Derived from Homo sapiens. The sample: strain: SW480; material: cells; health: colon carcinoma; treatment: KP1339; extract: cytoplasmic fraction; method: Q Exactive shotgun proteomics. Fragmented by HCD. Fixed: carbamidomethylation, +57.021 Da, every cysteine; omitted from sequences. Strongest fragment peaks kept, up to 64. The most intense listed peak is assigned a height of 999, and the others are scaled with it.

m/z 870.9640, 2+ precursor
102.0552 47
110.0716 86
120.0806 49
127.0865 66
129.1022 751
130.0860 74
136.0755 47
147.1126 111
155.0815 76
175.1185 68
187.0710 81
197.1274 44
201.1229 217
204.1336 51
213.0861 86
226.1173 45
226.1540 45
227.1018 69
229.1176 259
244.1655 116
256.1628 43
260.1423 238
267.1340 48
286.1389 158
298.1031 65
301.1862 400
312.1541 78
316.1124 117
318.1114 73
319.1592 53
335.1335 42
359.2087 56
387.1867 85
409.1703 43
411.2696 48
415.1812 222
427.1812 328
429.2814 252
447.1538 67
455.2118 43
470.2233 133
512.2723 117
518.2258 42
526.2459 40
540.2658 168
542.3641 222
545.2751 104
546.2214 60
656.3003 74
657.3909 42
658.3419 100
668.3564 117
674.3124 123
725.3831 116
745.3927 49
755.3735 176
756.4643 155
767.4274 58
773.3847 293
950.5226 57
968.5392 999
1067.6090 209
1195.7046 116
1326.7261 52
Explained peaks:
147.1126 → y1
244.1655 → y2
301.1862 → y3
429.2814 → y4
542.3641 → y5
657.3909 → y6
756.4643 → y7
968.5392 → y9
1067.6090 → y10
1195.7046 → y11
229.1176 → b2
286.1389 → b3
415.1812 → b4
546.2214 → b5
674.3124 → b6
773.3847 → b7
129.1022 → y1-18
130.0860 → y1-17
226.1540 → y2-18
411.2696 → y4-18
950.5226 → y9-18
656.3003 → b6-18
755.3735 → b7-18
201.1229 → a2
387.1867 → a4
518.2258 → a5
745.3927 → a7
127.0865 → int(GP-28)
155.0815 → int(GP)
187.0710 → int(EG)
197.1274 → int(VP)
213.0861 → int(PD)
260.1423 → int(MK)
298.1031 → int(EGE-18)
312.1541 → int(VPD)
316.1124 → int(EGE)
318.1114 → int(GEM)
359.2087 → int(MKV)
427.1812 → int(PDVD)
447.1538 → int(EGEM)
540.2658 → int(PDVDI)
668.3564 → int(PDVDIK)
102.0552 → immonium E
Peptide call: VEGEMKVPDVDIKGPK - 0.99
Chemical formula: C76H129N19O25S
Monoisotopic mass: 1739.9128 Da
Precursor mass error: +0.4 ppm
Intensity explained: 83%
Bond coverage: 13 of 15
Protein match: Neuroblast differentiation-associated protein AHNAK (AHNAK, Q09666)
Precursor neutral mass: 1739.913 Da